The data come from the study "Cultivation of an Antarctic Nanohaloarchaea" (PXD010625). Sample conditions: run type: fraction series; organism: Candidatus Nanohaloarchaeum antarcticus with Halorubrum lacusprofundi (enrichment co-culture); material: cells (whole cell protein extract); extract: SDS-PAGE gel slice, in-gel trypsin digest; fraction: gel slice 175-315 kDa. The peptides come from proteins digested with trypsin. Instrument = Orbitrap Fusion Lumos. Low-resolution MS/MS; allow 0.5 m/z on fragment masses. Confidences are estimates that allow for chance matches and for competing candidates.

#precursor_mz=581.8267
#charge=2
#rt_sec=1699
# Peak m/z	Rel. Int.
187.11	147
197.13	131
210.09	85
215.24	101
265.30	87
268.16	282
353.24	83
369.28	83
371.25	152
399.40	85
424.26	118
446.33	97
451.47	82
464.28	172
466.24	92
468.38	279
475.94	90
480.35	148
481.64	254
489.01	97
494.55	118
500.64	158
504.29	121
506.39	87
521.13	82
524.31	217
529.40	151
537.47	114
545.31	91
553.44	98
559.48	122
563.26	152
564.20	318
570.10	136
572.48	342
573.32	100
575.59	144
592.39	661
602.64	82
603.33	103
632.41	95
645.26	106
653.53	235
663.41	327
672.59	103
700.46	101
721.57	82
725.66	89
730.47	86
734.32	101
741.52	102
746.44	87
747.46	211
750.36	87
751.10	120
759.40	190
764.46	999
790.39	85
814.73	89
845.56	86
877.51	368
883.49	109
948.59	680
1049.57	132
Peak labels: y_4 424.26 | y_6 592.39 | y_7 663.41 | y_8 764.46 | y_9 877.51 | y_10 948.59 | y_11 1049.57 | b_2 215.24 | b_4 399.40 | y_8-H2O 746.44 | y_8-NH3 747.46 | b_2-H2O 197.13 | b_3-H2O 268.16 | b_6-H2O 553.44 | b_8-H2O 721.57 | a_4 371.25 | a_2 or y_2-NH3 187.11 | p-H2O++ 572.48
ID: LTAITAPAGYGK (prob. 0.99)
PTMs: none; Calculated mass: 1161.6394 Da; Explained intensity: 47%; Bond coverage: 7 of 11; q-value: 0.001; Precursor neutral mass: 1161.639 Da; Order not shown by the fragments: P7-A8, G9-K12